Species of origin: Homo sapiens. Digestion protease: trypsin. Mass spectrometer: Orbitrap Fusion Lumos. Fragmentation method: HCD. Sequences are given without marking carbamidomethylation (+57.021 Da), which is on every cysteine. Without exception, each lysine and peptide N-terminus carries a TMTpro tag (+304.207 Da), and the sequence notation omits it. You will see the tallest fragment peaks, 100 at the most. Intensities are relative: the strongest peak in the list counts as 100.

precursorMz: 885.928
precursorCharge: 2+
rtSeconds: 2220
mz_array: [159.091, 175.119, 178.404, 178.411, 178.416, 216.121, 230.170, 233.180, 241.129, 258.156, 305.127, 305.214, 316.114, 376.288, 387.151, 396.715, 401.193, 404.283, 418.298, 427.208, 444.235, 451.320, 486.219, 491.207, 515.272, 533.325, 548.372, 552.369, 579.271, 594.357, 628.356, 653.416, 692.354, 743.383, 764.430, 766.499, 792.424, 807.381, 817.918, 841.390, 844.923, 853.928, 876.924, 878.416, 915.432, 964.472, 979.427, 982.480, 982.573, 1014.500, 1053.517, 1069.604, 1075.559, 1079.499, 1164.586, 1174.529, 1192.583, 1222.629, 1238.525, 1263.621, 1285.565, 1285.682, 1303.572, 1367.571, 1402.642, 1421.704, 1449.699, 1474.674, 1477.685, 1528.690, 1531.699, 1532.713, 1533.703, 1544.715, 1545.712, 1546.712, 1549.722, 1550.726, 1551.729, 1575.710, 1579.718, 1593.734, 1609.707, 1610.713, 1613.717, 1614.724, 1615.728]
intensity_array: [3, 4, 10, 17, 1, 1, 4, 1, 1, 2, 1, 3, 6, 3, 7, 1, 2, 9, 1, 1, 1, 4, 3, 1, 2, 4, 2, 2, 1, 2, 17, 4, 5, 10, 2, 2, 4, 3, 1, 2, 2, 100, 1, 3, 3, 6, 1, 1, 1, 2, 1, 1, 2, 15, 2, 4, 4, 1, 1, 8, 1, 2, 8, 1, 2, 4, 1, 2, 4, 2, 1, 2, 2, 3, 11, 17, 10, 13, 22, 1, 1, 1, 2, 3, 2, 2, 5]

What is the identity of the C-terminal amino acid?
R = arginine.

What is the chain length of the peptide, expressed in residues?
It contains 12 residues.

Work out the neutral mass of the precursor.
M = (m/z − 1.00728) × 2 = 1769.841 Da.

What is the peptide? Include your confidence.
VECVGDDIAWM[Oxidation]R - very high

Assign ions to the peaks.
159.091  immonium W
175.119  y1
258.156  y2-64
305.127  y2-17
305.214  cleaved tag
376.288  a1
404.283  b1
444.235  y3-64
491.207  y3-17
515.272  y4-64
533.325  b2
579.271  y4
628.356  y5-64
692.354  y5
743.383  y6-64
764.430  a4
792.424  b4
807.381  y6
853.928  p-64^2+
876.924  p-18^2+
915.432  y8-64
964.472  b6
979.427  y8
1014.500  y9-64
1079.499  b7
1164.586  a8
1174.529  y10-64
1192.583  b8
1238.525  y10
1263.621  b9
1303.572  y11-64
1367.571  y11
1421.704  a10
1449.699  b10